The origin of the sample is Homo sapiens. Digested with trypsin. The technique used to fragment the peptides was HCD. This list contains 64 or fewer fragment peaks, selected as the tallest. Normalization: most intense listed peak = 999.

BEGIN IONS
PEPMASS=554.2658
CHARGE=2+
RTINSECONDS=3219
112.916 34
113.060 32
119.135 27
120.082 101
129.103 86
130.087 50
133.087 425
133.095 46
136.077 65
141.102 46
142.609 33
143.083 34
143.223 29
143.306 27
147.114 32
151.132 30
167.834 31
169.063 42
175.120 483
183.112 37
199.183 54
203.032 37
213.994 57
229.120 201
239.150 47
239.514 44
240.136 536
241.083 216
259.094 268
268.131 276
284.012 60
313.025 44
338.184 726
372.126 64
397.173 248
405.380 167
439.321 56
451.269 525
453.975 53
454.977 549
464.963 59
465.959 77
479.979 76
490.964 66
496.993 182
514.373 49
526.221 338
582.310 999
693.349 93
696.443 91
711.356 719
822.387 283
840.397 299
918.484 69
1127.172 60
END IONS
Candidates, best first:
1. (pyro)-QGVEEMLYR: 99%
Elemental formula: C48H74N12O16S
Intensity explained: 67%
Bonds covered: 7 of 8
Protein: Condensin-2 complex subunit G2 (NCAPG2, Q86XI2)
Protein positions: 321-329
Residues the ladder does not order: Q1-G2
Ion assignments: {"Imm-Y": 136.077, "b2": 169.063, "y1": 175.120, "internal VE": 229.120, "a3": 240.136, "internal EE-H2O": 241.083, "internal EE": 259.094, "b3": 268.131, "y2": 338.184, "b4": 397.173, "y3": 451.269, "b5": 526.221, "y4": 582.310, "y5-H2O": 693.349, "y5": 711.356, "y6-H2O": 822.387, "y6": 840.397}